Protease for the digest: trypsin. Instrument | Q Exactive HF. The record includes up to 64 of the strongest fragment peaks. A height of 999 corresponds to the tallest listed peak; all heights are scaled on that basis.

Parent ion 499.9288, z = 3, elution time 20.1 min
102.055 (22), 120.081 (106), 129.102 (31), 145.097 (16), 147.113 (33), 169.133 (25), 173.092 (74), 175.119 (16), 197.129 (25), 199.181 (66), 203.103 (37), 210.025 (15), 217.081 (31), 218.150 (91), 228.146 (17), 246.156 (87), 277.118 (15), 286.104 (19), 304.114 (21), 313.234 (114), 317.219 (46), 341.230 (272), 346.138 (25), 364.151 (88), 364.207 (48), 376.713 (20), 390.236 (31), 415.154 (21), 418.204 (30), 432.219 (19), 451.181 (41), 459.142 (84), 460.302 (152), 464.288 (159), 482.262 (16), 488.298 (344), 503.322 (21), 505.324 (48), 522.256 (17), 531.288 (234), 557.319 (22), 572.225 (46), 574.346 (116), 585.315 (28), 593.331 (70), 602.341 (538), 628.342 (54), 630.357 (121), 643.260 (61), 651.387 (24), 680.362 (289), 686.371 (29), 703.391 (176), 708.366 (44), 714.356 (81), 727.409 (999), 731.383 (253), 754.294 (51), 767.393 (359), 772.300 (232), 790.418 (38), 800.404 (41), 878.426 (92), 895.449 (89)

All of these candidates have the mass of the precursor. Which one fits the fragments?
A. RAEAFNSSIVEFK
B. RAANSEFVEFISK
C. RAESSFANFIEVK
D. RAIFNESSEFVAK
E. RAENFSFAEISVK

D, RAIFNESSEFVAK.

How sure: 99%
Matched peaks: 147.113 [y1], 218.150 [y2], 317.219 [y3], 464.288 [y4], 593.331 [y5], 680.362 [y6], 767.393 [y7], 228.146 [b2], 341.230 [b3], 488.298 [b4], 602.341 [b5], 731.383 [b6], 129.102 [y1-18], 878.426 [y8-18], 585.315 [b5-17], 714.356 [b6-17], 800.404 [b7-18], 313.234 [a3], 460.302 [a4], 574.346 [a5], 703.391 [a6], 217.081 [int. ES], 277.118 [int. EF], 286.104 [int. ESS-18], 304.114 [int. ESS], 346.138 [int. SEF-18], 364.151 [int. SEF], 451.181 [int. SSEF], 102.055 [immonium E], 120.081 [immonium F]
Probably co-isolated: TAVPVLGDAR (2+, m/z 499.79): 173.092 [b2], 175.119 [y1], 246.156 [y2], 418.204 [y4], 531.288 [y5], 630.357 [y6], 727.409 [y7]